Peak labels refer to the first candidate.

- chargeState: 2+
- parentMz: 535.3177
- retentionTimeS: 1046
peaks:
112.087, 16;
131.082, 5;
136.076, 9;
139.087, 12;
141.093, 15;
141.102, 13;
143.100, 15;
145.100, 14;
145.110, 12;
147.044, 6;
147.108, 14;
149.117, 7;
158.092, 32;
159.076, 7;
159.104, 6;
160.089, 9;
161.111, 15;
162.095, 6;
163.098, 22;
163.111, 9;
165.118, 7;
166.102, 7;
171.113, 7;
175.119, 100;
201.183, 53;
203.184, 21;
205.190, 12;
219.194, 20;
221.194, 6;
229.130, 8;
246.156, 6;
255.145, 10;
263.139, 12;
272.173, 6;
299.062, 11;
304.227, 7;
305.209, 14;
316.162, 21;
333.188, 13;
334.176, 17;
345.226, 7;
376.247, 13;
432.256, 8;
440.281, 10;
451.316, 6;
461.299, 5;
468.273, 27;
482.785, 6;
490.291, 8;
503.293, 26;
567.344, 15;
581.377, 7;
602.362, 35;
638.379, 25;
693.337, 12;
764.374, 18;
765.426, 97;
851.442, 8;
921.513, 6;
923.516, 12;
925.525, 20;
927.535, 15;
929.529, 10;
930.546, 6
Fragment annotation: 175.119: y1+; 246.156: y2+; 333.188: y3+; 432.256: y4+; 503.293: y5+; 602.362: y6+; 468.273: b1+; 567.344: b2+; 638.379: b3+; 158.092: y1-NH3+; 229.130: y2-NH3+; 316.162: y3-NH3+; 440.281: a1+; 112.087: R-NH3 immonium; 136.076: Y immonium
Peptide candidates:
* [+304.2054]-YVAVSAR (confidence 99%)
Modifications: an iTRAQ 8-plex tag on the N-terminus
Elemental formula: C41[13C]7H80N13[15N]O13
Monoisotopic mass: 1068.6234 Da
Mass error: -2.4 ppm
Matched intensity: 35%
Precursor neutral mass: 1068.621 Da

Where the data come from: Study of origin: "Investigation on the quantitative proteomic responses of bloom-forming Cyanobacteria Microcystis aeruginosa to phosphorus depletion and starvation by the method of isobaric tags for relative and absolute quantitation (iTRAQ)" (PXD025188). Organism(s): Microcystis aeruginosa. The study asks how phosphorus limitation changes the proteome of the bloom-forming cyanobacterium Microcystis aeruginosa FACHB-905 and its microcystin production. Cultures were grown for 7 days at 5.4, 0.054 or 0 mg/L phosphorus, and biological replicates were combined in one 8-plex iTRAQ experiment. The runs are the 15 SCX fractions of that single labelled mixture. Experimental condition: strain: FACHB-905; material: cells; medium: BG-11 with varied phosphorus; time: 7 days; mixed conditions: phosphorus 5.4 mg/L (2 replicates), 0.054 mg/L (3 replicates), 0 mg/L (3 replicates); fraction: SCX fraction 6. The digest was prepared with trypsin. The measurements used Q Exactive HF as the mass spectrometer and HCD for fragmentation.